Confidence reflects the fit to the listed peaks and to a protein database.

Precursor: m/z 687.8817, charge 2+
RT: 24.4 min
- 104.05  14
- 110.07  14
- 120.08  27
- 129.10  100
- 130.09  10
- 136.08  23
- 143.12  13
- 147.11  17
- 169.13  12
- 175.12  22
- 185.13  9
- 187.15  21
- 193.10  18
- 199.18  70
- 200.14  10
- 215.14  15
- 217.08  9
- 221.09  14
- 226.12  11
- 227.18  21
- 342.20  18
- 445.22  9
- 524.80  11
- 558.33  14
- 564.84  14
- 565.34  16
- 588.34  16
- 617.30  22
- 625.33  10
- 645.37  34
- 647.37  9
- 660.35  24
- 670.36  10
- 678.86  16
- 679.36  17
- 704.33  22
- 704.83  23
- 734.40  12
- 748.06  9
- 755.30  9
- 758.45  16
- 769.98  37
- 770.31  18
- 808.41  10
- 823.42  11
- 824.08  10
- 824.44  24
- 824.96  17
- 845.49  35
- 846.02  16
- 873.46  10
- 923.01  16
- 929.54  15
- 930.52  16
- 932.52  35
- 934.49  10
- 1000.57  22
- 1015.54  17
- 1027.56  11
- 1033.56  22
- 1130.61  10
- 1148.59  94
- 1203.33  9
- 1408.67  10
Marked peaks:
175.12: y1
558.33: y5
645.37: y6
758.45: y7
845.49: y8
932.52: y9
1033.56: y10
1148.59: y11
227.18: b2
342.20: b3
199.18: a2
679.36: precursor-NH3^2+
Interpretation: IIDTSSLSAQALR [highly likely]
Modifications: none
Mass error: -1.9 ppm
Bond coverage: 8 of 12
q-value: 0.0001
Organism: Acididesulfobacillus acetoxydans
Precursor neutral mass: 1373.749 Da
Order taken from the database: A9-L12

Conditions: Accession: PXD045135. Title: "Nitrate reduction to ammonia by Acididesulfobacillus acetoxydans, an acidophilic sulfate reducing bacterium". The sample was sourced from Acididesulfobacillus acetoxydans. Digestion: trypsin. Spectra were recorded on Orbitrap Exploris 480 using HCD fragmentation.